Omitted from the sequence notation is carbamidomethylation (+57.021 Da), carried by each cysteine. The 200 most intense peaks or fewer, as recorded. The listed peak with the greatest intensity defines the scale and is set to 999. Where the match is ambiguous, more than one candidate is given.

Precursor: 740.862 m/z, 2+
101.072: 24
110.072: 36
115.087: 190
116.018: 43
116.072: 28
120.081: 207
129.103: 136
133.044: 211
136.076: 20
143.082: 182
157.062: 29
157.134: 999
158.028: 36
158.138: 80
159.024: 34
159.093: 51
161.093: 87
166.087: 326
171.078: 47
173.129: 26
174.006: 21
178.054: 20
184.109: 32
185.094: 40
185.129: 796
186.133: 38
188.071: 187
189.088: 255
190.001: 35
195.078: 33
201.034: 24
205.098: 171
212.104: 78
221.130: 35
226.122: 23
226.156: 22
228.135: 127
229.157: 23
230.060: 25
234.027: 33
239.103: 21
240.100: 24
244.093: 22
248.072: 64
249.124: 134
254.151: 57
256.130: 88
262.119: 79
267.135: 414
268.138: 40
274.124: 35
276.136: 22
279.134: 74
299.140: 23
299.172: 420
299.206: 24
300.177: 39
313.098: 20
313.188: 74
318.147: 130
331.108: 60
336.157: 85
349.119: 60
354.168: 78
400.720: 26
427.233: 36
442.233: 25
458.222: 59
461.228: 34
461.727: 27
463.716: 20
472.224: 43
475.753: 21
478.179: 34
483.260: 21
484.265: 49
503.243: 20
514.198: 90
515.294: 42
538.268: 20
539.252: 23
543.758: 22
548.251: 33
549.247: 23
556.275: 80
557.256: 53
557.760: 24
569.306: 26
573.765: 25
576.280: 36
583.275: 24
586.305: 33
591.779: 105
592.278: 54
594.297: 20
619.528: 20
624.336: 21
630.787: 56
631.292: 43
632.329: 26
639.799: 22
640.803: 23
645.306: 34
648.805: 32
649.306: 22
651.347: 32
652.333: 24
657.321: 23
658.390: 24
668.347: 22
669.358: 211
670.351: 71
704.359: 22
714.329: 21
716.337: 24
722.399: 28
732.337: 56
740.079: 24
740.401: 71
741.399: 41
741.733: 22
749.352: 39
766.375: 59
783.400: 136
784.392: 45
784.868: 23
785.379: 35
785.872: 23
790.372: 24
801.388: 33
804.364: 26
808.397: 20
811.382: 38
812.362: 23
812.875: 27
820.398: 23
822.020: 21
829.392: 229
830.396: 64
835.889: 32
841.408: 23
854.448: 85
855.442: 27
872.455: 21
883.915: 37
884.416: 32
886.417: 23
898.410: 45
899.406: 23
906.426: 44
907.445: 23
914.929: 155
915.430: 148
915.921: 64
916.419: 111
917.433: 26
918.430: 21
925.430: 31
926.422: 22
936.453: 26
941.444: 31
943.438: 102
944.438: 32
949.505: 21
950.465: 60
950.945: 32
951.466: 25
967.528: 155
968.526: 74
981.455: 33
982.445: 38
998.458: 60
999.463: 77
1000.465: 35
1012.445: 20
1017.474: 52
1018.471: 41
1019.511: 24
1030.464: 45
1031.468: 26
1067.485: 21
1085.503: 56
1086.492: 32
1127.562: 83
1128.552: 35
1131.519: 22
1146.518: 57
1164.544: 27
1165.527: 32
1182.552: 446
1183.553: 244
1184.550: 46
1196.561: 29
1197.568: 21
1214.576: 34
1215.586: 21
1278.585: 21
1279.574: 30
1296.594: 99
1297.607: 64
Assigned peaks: 157.134 is a(2), 185.129 is b(2), 1182.552 is y(10), 299.172 is b(3), 267.135 is y(2), 166.087 is y(1), 189.088 is internal ST, 1183.553 is y(10) isotope, 669.358 is internal PSKENL, 133.044 is immonium C(cam), 120.081 is immonium F, 967.528 is b(9), 249.124 is y(2)-H2O, 228.135 is internal IN, 591.779 is y(10)++, 1296.594 is y(11), 514.198 is y(4), 161.093 is internal ST-CO, 336.157 is y(3)-H2O, 854.448 is b(8), 1127.562 is b(10), 158.138 is a(2) isotope, 556.275 is internal PSKEN, 212.104 is internal NP, 354.168 is y(3), 968.526 is b(9) isotope, 313.188 is internal PSK, 248.072 is internal CS, 1297.607 is y(11) isotope, 349.119 is internal CST, 331.108 is internal CST-H2O, 998.458 is y(8), 1085.503 is y(9), 592.278 is y(10)++ isotope, 484.265 is b(9)++, 171.078 is internal ST-H2O, 1184.550 is y(10) 2nd isotope, 185.094 is internal PS, 268.138 is y(2) isotope, 300.177 is b(3) isotope, 186.133 is b(2) isotope, 427.233 is internal NPSK, 274.124 is internal LC, 1214.576 is b(11), 1165.527 is y(10)-NH3, 184.109 is internal NP-CO, 648.805 is y(11)++, 1279.574 is y(11)-NH3, 1164.544 is y(10)-H2O, 230.060 is internal CS-H2O, 442.233 is internal PSKE, 639.799 is y(11)-H2O++, 244.093 is internal EN, 649.306 is y(11)++ isotope, 475.753 is b(9)-NH3++, 483.260 is b(5), 1278.585 is y(11)-H2O, 1215.586 is b(11) isotope, 1067.485 is y(9)-H2O, 949.505 is b(9)-H2O
Best match: AINPSKENLCSTF
Confidence in the match: 0.99
Mods: only the fixed ones | Calculated monoisotopic mass: 1479.7028 Da | Matched intensity: 54% | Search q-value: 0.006 | Protein's organism: Bos taurus | Cleavage: one end was not made by the enzyme | Residues the ladder does not order: A1-I2, K6-N8

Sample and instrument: Source species: Mus musculus. Acid-extracted sperm protein, SDS-PAGE; P1/P2 band excised, reduced, alkylated, digested with trypsin, chymotrypsin or Lys-C; nanoLC C18 on Q Exactive, data-dependent top-15, Orbitrap MS/MS. Experimental condition: material: sperm; extract: acid-extracted protein, gel band of protamine 1 and 2. Proteins were digested with chymotrypsin. MS instrument: Q Exactive.